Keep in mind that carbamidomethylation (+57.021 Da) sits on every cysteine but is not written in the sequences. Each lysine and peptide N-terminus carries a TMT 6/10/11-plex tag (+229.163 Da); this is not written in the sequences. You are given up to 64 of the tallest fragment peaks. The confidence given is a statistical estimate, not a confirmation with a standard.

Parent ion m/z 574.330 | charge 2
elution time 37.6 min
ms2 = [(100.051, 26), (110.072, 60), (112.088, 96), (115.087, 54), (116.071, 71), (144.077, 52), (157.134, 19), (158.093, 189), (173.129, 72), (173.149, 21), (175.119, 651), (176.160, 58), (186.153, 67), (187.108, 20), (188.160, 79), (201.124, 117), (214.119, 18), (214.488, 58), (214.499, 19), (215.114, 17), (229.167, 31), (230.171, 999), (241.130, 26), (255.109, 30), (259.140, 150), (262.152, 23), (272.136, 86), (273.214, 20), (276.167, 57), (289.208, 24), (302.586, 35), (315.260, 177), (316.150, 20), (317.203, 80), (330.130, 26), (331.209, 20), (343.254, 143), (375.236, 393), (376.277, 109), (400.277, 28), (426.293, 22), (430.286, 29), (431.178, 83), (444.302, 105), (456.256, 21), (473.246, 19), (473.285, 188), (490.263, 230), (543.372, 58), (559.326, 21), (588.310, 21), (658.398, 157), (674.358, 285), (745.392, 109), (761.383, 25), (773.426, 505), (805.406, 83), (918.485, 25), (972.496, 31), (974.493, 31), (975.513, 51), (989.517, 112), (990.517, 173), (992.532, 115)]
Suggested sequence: ITVDDVTR - very high, 99%
Explained intensity: 64% | Bond coverage: 7 of 7 | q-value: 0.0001 | Neutral mass: 1146.645 Da
Explained peaks:
- 112.09: Imm-R-17
- 158.09: y1-17
- 173.13: TV-28 internal
- 175.12: y1
- 201.12: TV internal
- 230.17: intact tag
- 259.14: y2-17
- 276.17: y2
- 315.26: a1
- 316.15: TVD internal
- 330.13: VDD internal
- 343.25: b1
- 375.24: y3
- 426.29: b2-18
- 431.18: TVDD internal
- 444.30: b2
- 490.26: y4
- 543.37: b3
- 658.40: b4
- 773.43: b5
- 805.41: y7
Further peaks fit a co-eluting peptide: SLEDALNR [z=2] - b2 430.29, y4 473.29, b3 559.33, y5 588.31, b4 674.36, b5 745.39

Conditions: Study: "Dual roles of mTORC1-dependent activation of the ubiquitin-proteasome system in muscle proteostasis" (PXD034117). Organism of origin: Mus musculus. Sample conditions: material: skeletal muscle. The peptides result from digestion with trypsin. Instrument | Q Exactive HF.